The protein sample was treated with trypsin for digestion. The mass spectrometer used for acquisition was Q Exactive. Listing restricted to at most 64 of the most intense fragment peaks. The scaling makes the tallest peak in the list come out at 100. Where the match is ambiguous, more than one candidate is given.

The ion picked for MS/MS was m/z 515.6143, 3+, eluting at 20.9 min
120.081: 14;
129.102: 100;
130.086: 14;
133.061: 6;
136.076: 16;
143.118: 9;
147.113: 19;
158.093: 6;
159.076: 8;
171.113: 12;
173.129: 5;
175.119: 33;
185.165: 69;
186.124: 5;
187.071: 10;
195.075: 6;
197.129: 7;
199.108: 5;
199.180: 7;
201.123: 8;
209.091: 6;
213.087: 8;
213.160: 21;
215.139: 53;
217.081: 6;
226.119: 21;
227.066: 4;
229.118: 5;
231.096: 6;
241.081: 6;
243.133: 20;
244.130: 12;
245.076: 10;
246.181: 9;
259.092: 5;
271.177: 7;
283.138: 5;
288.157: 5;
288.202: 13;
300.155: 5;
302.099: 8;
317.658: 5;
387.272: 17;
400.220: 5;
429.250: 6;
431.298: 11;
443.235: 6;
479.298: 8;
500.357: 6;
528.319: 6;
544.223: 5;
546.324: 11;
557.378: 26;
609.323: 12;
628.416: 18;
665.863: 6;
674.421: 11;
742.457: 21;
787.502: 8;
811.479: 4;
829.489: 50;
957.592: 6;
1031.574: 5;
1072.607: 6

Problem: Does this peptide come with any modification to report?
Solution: Nope.

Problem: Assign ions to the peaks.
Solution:
y1-NH3 158.093
y1 175.119
a2 215.139
b2 243.133
y2-NH3 271.177
y2 288.202
y3 387.272
y9++ 479.298
y4 500.357
y5 557.378
y6 628.416
y7 742.457
y8-H2O 811.479
y8 829.489
y9 957.592
y10 1072.607

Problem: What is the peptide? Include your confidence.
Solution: LEETDKSNAGIVLR
Probability: 99%

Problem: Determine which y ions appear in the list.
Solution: y1, y2, y3, y4, y5, y6, y7, y8, y9 and y10.

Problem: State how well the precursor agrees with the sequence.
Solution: The theoretical m/z is 515.6141, which gives an error of +0.3 ppm.

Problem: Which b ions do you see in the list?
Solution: b2.

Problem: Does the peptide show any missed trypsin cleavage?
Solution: 1, on the C-terminal side of K6.